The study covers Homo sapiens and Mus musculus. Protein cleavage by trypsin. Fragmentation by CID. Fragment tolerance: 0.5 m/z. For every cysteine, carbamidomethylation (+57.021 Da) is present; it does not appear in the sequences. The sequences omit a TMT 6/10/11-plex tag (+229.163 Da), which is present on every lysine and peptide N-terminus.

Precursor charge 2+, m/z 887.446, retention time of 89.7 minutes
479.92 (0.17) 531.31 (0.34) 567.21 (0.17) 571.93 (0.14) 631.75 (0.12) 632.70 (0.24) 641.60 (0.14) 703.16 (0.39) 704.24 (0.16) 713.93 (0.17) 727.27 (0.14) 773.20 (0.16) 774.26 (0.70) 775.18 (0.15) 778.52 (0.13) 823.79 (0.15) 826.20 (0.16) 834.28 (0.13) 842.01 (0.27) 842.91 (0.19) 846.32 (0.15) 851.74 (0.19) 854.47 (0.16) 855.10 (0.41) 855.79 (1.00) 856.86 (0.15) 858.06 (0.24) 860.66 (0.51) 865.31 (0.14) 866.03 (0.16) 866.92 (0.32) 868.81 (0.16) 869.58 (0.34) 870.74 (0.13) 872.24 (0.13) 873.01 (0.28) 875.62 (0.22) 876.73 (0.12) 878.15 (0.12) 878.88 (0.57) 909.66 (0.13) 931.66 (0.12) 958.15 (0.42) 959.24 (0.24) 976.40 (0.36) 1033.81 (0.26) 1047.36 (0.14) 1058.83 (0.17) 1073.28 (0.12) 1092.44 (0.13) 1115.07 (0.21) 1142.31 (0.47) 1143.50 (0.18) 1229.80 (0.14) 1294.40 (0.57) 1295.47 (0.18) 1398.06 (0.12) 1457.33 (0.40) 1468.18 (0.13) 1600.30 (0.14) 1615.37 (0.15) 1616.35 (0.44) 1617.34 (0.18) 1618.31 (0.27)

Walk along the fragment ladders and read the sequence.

Converting the precursor at m/z 887.446 (2+) to neutral mass gives 1772.877 Da.

We read the y series from the C-terminus, starting from water plus a proton (19.018):
y ion 531.31: +512.29 = residues left unassigned
y ion 703.16: +171.85 = tentatively A + T, or D + G, order unknown
y ion 976.40: +273.24 = tentatively C(+57.02) + L/I, or S + W, order unknown
y ion 1047.36: +70.96 = A
y ion 1294.40: +247.04 = tentatively C(+57.02) + S, order unknown
y ion 1457.33: +162.93 = Y
How far from the last y ion to MH+? 316.55 = S with the terminal +229.16

b series from the N-terminal end, starting value H+ (1.007):
b ion 567.21: +566.20 = residues left unassigned
b ion 727.27: +160.06 = C(+57.02)
b ion 958.15: +230.88 = tentatively A + C(+57.02), order unknown
b ion 1142.31: +184.16 = tentatively A + L/I, or P + S, order unknown

b 567.21 plus y 1294.40 differs from the neutral mass plus two protons by 86.72 = S
b 958.15 plus y 976.40 differs from the neutral mass plus two protons by 159.66 = C(+57.02)
b 958.15 plus y 703.16 differs from the neutral mass plus two protons by 113.58 = L/I
b 1142.31 plus y 703.16 differs from the neutral mass plus two protons by 70.58 = A
b 1142.31 plus y 531.31 differs from the neutral mass plus two protons by 101.27 = T

These singly charged ions give only part of the sequence: SYSCACLAT[gap 512.29]. L is written for L/I.

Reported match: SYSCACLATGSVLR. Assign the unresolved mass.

512.29: GSVLR, 512.307 by calculation
The peptide's calculated mass is 1772.875 Da.

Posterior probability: 99%
Peak labels:
531.31: y5
567.21: b3
703.16: y7
704.24: y7+i
727.27: b4
878.15: precursor-18^2
958.15: b6
959.24: b6+i
976.40: y9
1047.36: y10
1142.31: b8
1143.50: b8+i
1294.40: y12
1295.47: y12+i
1457.33: y13